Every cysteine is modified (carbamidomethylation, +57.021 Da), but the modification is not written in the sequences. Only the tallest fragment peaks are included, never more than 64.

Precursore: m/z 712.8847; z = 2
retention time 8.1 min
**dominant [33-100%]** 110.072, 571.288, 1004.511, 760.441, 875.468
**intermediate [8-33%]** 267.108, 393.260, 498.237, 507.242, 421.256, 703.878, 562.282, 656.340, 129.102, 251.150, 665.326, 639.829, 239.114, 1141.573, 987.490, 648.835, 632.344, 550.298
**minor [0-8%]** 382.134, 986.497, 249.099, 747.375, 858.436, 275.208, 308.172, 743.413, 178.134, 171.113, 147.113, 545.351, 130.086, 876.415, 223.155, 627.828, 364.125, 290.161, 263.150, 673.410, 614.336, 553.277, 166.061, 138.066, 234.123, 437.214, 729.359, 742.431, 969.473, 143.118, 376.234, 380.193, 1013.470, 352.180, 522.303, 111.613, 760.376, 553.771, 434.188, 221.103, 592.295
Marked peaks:
- imm. H, 110.07
- y1-H2O, 129.10
- y1-NH3, 130.09
- a2, 143.12
- y1, 147.11
- b2, 171.11
- internal-IH-CO, 223.16
- internal-HE-CO, 239.11
- internal-HE-H2O, 249.10
- internal-IH, 251.15
- internal-HE, 267.11
- y2, 275.21
- internal-GIH, 308.17
- internal-HED-H2O, 364.13
- internal-IHE, 380.19
- internal-HED, 382.13
- a4, 393.26
- b4, 421.26
- internal-GIHE, 437.21
- a5, 522.30
- y4, 545.35
- b5, 550.30
- y9-H2O^2, 562.28
- y9^2, 571.29
- y10^2, 627.83
- b11^2, 639.83
- y11^2, 656.34
- b6, 665.33
- y5, 673.41
- precursor-H2O^2, 703.88
- y6-H2O, 742.43
- y6-NH3, 743.41
- y6, 760.44
- y7-NH3, 858.44
- y7, 875.47
- y8-H2O, 986.50
- y8-NH3, 987.49
- y8, 1004.51
- y9, 1141.57
Top hit: LGIHEDSQNRKK
Reliability: confident, 99%
Mods: none | Error: +1.2 ppm | Intensity explained: 82% | Bonds covered: 10 of 11 | Residues whose order the peaks leave open: N9-R10

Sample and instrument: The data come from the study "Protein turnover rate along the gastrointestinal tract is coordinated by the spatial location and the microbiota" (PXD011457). Sample from Mus musculus. Digestion: trypsin. Fragmentation technique: HCD.